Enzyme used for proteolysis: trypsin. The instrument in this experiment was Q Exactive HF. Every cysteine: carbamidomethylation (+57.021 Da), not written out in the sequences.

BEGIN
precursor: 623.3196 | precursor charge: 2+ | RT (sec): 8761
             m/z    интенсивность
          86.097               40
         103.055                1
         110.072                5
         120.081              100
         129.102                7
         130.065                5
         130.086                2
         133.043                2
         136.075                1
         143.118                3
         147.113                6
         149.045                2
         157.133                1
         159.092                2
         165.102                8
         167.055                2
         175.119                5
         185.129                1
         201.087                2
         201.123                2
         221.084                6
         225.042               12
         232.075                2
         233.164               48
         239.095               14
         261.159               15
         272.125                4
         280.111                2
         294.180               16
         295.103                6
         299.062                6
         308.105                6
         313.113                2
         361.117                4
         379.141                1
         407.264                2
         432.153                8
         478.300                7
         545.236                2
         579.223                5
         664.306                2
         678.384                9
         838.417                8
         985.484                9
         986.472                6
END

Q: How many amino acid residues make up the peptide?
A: Residues: 10.

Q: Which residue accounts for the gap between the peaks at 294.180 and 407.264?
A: The gap amounts to 113.084; the matching residue is leucine or isoleucine (L/I) at residue mass 113.084.

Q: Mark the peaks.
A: 147.113: y1 +K | 294.180: y2 +F | 407.264: y3 +I | 478.300: y4 +A | 678.384: y6 +AE | 838.417: y7 +C | 985.484: y8 +F | 261.159: b2 +FL | 129.102: y1-H2O | 130.086: y1-NH3 | 233.164: a2 | 157.133: internal AI-CO | 185.129: internal AI | 201.087: internal AE | 232.075: internal CA | 272.125: internal AEA | 280.111: internal FC-CO | 308.105: internal FC | 361.117: internal CAE | 379.141: internal FCA | 432.153: internal CAEA | 86.097: imm(L/I) | 120.081: imm(F) | 133.043: imm(C(cam))

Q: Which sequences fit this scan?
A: FLFCAEAIFK (confident)

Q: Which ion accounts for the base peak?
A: m/z 120.081: imm(F), the immonium ion of phenylalanine.

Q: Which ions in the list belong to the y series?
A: y1, y2, y3, y4, y6, y7 and y8.

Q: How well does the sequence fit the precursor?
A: Calculated m/z: 623.3205; error: -1.4 ppm.

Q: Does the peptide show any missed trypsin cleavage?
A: The peptide contains none.